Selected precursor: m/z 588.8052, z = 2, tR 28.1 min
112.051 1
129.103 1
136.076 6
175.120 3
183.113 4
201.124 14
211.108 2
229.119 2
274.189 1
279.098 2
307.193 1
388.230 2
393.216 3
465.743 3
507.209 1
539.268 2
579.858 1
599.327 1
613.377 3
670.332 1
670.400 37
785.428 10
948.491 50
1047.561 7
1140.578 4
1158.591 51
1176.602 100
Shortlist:
1. EVYDGPKNVR (confident, 99%)
Mods: none
Bonds covered: 8 of 9
Source protein: Pericentriolar material 1 protein (PCM1, Q15154)
Location: 1755-1764
Neutral mass: 1175.596 Da
Residues the ladder does not order: P6-K7
Fragment ions: 175.120 y1, 274.189 y2, 388.230 y3, 613.377 y5, 307.193 y5++, 670.400 y6, 785.428 y7, 393.216 y7++, 948.491 y8, 1047.561 y9, 229.119 b2, 507.209 b4, 465.743 y8-H2O++, 211.108 b2-H2O, 201.124 a2, 1176.602 precursor, 279.098 YD internal, 136.076 imm Y

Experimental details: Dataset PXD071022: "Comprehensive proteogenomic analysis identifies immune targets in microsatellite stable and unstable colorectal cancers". The sample was sourced from Homo sapiens. Sample details: material: primary tumor tissue (colon); clinical group: colorectal adenocarcinoma; extract: HLA class I peptides (W6/32 immunoprecipitation). No enzymatic digestion preceded the measurement of these peptides. Data were collected on Orbitrap Ascend.